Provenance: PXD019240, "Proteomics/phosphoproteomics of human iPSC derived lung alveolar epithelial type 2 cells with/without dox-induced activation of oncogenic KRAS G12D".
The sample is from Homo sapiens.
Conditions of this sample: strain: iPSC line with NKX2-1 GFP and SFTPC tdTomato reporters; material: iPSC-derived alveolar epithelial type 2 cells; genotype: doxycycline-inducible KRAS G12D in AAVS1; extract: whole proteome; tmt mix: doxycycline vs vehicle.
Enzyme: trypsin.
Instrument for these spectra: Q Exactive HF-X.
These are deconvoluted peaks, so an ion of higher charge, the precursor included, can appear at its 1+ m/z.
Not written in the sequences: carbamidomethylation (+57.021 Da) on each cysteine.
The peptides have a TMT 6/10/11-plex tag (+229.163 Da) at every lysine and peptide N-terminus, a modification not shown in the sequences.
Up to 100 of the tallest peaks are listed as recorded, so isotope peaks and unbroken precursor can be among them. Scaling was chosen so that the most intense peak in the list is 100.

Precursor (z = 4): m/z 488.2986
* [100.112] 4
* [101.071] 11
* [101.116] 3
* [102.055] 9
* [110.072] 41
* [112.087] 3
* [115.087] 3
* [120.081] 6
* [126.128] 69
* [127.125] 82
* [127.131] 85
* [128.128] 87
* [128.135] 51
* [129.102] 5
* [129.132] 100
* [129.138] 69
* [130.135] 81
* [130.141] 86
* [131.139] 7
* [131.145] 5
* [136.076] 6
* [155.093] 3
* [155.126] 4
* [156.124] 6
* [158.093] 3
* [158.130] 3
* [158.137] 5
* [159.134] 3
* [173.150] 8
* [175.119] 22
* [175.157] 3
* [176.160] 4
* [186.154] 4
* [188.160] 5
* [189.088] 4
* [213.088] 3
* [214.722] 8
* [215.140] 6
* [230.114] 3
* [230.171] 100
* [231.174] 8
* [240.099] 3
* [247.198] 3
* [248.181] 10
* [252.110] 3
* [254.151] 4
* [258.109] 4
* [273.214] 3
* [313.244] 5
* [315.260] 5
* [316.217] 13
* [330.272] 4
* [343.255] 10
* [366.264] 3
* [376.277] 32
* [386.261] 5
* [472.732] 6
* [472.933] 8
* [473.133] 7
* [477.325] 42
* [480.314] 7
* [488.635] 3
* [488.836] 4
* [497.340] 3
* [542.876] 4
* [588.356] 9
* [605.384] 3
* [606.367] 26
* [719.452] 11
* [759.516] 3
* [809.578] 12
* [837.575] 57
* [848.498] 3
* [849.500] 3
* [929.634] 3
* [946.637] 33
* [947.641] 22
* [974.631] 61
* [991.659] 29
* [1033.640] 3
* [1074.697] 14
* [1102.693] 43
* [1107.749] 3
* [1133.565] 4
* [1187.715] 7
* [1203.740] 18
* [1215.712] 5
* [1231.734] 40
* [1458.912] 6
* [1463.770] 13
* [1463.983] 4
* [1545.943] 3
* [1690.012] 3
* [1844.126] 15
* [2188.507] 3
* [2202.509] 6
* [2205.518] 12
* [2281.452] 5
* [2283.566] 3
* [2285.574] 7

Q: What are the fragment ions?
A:
ion	m/z
y(1)	376.277
y(2)	477.325
y(3)	606.367
y(4)	719.452
y(5)	848.498
b(1)	343.255
b(2)	480.314
b(3)	837.575
b(4)	974.631
b(5)	1102.693
b(6)	1231.734
y(3)-H2O	588.356
a(1)	315.260
a(3)	809.578
a(4)	946.637
a(5)	1074.697
a(6)	1203.740
internal-QE-CO	230.114
internal-QE-H2O	240.099
internal-QE	258.109
Q immonium	101.071
E immonium	102.055
H immonium	110.072
intact tag	230.171
reporter ion	126.128
reporter ion	127.125
reporter ion	127.131
reporter ion	128.128
reporter ion	128.135
reporter ion	129.132
reporter ion	129.138
reporter ion	130.135
reporter ion	130.141
reporter ion	131.139
reporter ion	131.145
intact tag isotope	231.174
y(5) isotope	849.500
a(4) isotope	947.641

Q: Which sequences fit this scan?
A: IHKHQEIETK
Confidence in the match: 0.99

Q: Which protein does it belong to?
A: Centriole and centriolar satellite protein OFD1 (OFD1, O75665), residues 271 to 280.

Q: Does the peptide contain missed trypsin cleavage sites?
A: Missed cleavage count: 1; located after K3.

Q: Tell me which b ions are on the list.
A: b1, b2, b3, b4, b5 and b6.

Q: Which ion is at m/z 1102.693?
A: m/z 1102.693 corresponds to b(5), i.e. the first 5 residues (IHKHQ), charge 1+.